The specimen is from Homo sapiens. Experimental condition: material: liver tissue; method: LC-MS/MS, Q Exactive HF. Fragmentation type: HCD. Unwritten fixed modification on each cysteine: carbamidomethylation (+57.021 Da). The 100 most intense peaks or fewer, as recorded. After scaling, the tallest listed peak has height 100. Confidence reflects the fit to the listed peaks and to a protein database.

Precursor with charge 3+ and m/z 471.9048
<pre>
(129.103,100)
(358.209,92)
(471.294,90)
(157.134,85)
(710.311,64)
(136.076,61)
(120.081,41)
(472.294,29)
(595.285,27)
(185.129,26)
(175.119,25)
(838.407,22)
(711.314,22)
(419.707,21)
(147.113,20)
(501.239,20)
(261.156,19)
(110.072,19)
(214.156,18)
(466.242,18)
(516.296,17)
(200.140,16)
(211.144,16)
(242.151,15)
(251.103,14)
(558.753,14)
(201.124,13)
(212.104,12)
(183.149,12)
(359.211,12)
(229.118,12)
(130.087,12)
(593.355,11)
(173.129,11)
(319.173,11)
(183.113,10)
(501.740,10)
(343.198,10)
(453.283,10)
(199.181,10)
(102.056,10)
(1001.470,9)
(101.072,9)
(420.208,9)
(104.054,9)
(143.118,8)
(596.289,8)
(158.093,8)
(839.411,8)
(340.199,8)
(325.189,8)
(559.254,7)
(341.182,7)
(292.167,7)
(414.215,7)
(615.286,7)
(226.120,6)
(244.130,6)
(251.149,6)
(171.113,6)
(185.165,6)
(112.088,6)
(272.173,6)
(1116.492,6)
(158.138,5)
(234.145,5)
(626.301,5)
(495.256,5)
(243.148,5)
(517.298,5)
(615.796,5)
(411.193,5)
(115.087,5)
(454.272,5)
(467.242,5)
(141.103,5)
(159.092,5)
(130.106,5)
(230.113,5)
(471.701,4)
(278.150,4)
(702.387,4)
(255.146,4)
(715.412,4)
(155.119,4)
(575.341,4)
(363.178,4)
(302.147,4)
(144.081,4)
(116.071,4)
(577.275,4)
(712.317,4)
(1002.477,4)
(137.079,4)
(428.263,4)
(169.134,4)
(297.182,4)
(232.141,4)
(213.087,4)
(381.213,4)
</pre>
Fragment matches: 175.119 (y1 +R), 232.141 (y2 +G), 319.173 (y3 +S), 466.242 (y4 +F), 595.285 (y5 +E), 710.311 (y6 +D), 838.407 (y7 +K), 419.707 (y7^2), 1001.470 (y8 +Y), 501.239 (y8^2), 1116.492 (y9 +D), 558.753 (y9^2), 185.129 (b2 +AL), 158.093 (y1-17), 302.147 (y3-17), 577.275 (y5-18), 411.193 (y7-17^2), 157.134 (a2), 102.056 (imm. E), 112.088 (imm. R-17), 120.081 (imm. F), 136.076 (imm. Y), 137.079 (imm. Y 13C), 158.138 (a2 13C), 420.208 (y7^2 13C), 467.242 (y4 13C), 501.740 (y8^2 13C), 559.254 (y9^2 13C), 596.289 (y5 13C), 711.314 (y6 13C), 712.317 (y6 13C2), 839.411 (y7 13C), 1002.477 (y8 13C)
Best hit: ALLDYKDEFSGR
Posterior probability: 99%
Not ruled out: none in contention
Monoisotopic mass: 1412.6936 Da; Mass error: -0.7 ppm; Intensity explained: 41%; Bond coverage: 10 of 11; Observed mass: 1412.693 Da; Order taken from the database: A1-L2